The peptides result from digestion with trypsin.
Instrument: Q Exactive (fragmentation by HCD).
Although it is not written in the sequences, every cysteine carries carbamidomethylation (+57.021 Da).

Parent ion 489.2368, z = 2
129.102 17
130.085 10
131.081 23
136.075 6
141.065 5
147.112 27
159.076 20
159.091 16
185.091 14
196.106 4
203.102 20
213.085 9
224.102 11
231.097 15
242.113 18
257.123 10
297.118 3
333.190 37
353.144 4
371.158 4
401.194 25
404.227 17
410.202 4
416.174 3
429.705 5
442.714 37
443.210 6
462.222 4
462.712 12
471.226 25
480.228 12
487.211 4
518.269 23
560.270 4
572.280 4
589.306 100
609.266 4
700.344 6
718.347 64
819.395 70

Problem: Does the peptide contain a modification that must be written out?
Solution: None to report.

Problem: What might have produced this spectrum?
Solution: GTTEANAWK
Certainty: 99%

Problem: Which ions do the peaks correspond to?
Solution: 147.11 y1+, 333.19 y2+, 404.23 y3+, 518.27 y4+, 589.31 y5+, 718.35 y6+, 819.40 y7+, 410.20 y7++, 159.08 b2+, 129.10 y1-H2O+, 130.09 y1-NH3+, 572.28 y5-NH3+, 700.34 y6-H2O+, 401.19 y7-H2O++, 141.07 b2-H2O+, 242.11 b3-H2O+, 371.16 b4-H2O+, 131.08 a2+, 480.23 precursor-H2O++, 185.09 int TT-H2O, 203.10 int TT, 213.09 int TE-H2O, 231.10 int TE, 257.12 int ANA, 416.17 int TEAN, 159.09 Imm-W

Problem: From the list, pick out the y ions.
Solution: y1, y2, y3, y4, y5, y6 and y7.

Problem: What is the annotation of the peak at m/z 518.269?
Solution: Ion: y4+. m/z: 518.269. Corresponds to the last 4 residues (NAWK), charge 1+.